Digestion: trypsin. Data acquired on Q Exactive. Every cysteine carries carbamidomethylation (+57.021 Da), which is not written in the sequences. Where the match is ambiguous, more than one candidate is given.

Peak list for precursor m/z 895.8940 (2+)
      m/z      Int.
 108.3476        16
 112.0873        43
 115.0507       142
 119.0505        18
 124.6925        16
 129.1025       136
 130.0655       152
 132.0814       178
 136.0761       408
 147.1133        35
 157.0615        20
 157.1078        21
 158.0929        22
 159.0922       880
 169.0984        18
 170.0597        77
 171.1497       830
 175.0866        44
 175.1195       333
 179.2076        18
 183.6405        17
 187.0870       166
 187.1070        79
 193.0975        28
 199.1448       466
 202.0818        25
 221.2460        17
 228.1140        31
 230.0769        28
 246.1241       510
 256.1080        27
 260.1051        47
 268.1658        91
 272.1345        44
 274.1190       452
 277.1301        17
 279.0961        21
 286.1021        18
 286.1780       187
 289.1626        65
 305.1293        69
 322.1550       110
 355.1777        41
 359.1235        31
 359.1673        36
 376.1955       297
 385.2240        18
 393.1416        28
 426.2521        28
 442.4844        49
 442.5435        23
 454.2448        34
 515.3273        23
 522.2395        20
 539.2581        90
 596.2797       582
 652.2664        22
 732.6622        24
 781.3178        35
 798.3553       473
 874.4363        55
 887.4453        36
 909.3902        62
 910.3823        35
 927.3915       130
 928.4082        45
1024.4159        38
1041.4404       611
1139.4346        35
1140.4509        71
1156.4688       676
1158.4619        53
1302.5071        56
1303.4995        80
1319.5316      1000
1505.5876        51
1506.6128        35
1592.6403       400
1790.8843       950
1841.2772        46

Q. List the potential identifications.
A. VVSWYDNEW[+15.9949]GYSNR
Conf.: 90%

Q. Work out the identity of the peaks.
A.
Imm-R-NH3: 112.09
Imm-Y: 136.08
y1-H2O+: 157.11
y1-NH3+: 158.09
Imm-W: 159.09
internal-VS-H2O: 169.10
a2+: 171.15
y1+: 175.12
internal-VS: 187.11
b2+: 199.14
internal-SN: 202.08
internal-DN: 230.08
internal-SW-CO: 246.12
internal-SW-H2O: 256.11
internal-W[+15.9949]G: 260.11
b3-H2O+: 268.17
y2-NH3+: 272.13
internal-SW: 274.12
internal-YD: 279.10
b3+: 286.18
y2+: 289.16
internal-DNE: 359.12
y3-NH3+: 359.17
y3+: 376.20
internal-YDN: 393.14
b4-H2O+: 454.24
y4+: 539.26
y5+: 596.28
y6+: 798.36
y7-H2O+: 909.39
y7+: 927.39
y8-NH3+: 1024.42
y8+: 1041.44
y9-NH3+: 1139.43
y9+: 1156.47
y10-NH3+: 1302.51
y10-NH3+ iso1: 1303.50
y10+: 1319.53
y12+: 1592.64

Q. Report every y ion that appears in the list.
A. y1, y2, y3, y4, y5, y6, y7, y8, y9, y10 and y12.

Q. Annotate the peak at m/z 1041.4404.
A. Ion y8+ is the peak at m/z 1041.4404: the last 8 residues (NEWGYSNR), charge 1+.